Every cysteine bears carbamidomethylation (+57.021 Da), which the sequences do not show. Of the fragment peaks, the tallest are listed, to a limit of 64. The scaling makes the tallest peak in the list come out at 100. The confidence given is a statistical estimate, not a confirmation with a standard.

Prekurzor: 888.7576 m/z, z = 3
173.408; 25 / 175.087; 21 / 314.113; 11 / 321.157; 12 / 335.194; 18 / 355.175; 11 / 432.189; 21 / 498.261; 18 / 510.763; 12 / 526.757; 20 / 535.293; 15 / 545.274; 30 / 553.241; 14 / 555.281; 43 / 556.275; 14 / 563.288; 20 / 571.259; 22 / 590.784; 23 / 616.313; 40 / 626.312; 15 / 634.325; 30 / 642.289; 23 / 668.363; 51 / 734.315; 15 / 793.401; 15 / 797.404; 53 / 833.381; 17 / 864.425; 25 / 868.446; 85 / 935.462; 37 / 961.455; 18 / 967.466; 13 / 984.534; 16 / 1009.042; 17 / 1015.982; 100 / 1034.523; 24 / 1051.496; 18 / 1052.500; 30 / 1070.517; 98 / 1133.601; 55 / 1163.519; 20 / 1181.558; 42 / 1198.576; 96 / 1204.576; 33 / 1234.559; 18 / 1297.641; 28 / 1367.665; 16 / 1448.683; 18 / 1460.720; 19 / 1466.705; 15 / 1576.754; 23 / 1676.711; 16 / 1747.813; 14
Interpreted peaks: y3+ +TSK (335.194), y4+ +Y (498.261), y5+ +G (555.281), y6+ +L (668.363), y7+ +E (797.404), y8+ +A (868.446), y9+ +W(ox) (1070.517), y10+ +Q (1198.576), y11+ +V (1297.641), y12+ +Y (1460.720), y15+ +ATD (1747.813), y16++ +W (967.466), y17++ +P (1015.982), y18++ +A (1051.496), b6+ (563.288), b7+ +A (634.325), b12+ (1204.576), b14+ +YV (1466.705), y9-H2O+ (1052.500), y9-H2O++ (526.757), y10-NH3+ (1181.558), y10-H2O++ (590.784), b5-H2O+ (432.189), b6-H2O+ (545.274), b7-H2O+ (616.313), b14-H2O+ (1448.683), b15-H2O+ (1576.754), a6+ (535.293), int. APW (355.175), int. PWATDY (734.315)
Potential peptides:
* AGGYTIAPWATDYVQW(ox)AELGYTSK: very likely
Modified residues: oxidation on W16; Calculated mass: 2663.2544 Da; Explained intensity: 69%; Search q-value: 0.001; Neutral mass: 2663.251 Da

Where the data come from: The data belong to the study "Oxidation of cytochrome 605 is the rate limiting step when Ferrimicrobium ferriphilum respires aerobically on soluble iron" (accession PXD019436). The specimen is from Ferrimicrobium acidiphilum DSM 19497. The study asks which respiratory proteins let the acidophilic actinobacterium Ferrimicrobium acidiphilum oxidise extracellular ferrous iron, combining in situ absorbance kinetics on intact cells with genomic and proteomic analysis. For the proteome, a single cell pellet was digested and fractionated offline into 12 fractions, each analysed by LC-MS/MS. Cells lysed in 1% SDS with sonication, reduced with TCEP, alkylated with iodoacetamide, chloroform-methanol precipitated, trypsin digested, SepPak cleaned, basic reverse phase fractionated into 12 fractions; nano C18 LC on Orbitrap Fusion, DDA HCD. Sample details: strain: DSM 19497; material: cells. Digest: trypsin. Note that the data were acquired on Orbitrap Fusion with HCD fragmentation.